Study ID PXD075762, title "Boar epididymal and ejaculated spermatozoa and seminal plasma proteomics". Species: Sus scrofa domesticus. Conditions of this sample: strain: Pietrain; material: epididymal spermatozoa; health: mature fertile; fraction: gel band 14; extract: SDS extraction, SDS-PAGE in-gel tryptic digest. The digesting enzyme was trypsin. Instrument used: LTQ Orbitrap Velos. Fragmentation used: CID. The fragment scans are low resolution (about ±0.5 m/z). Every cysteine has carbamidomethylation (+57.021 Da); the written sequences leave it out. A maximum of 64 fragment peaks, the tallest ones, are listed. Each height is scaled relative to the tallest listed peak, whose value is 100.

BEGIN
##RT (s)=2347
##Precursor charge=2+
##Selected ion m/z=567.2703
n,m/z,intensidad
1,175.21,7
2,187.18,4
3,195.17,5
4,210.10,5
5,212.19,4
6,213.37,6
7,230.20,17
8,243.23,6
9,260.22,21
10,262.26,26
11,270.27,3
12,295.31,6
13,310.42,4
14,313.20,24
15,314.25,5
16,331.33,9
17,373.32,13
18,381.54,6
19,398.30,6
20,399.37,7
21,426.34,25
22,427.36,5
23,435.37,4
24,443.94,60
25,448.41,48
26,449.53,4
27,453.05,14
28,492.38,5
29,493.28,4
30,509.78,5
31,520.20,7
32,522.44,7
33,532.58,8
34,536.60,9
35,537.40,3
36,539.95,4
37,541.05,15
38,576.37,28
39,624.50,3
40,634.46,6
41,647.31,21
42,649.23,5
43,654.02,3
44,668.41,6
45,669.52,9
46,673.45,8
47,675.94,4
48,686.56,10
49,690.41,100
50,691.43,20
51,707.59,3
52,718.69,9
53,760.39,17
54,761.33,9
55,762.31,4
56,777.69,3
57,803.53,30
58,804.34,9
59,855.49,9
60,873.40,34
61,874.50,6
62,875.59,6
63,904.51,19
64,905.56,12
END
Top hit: DNTLNQWSR - 99%
Elemental formula: C47H72N16O17; Calculated mass: 1132.5261 Da; Measured neutral mass: 1132.526 Da; Specificity: one end was not made by the enzyme; Order not fixed by the main ion series: D1-N2
Ion assignments: 175.21 (y1) | 262.26 (y2) | 448.41 (y3) | 576.37 (y4) | 690.41 (y5) | 803.53 (y6) | 904.51 (y7) | 453.05 (y7++) | 230.20 (b2) | 331.33 (b3) | 686.56 (b6) | 673.45 (y5-NH3) | 443.94 (y7-H2O++) | 212.19 (b2-H2O) | 313.20 (b3-H2O) | 426.34 (b4-H2O) | 668.41 (b6-H2O) | 855.49 (b7-NH3) | 449.53 (y3 isotope) | 691.43 (y5 isotope) | 804.34 (y6 isotope) | 905.56 (y7 isotope)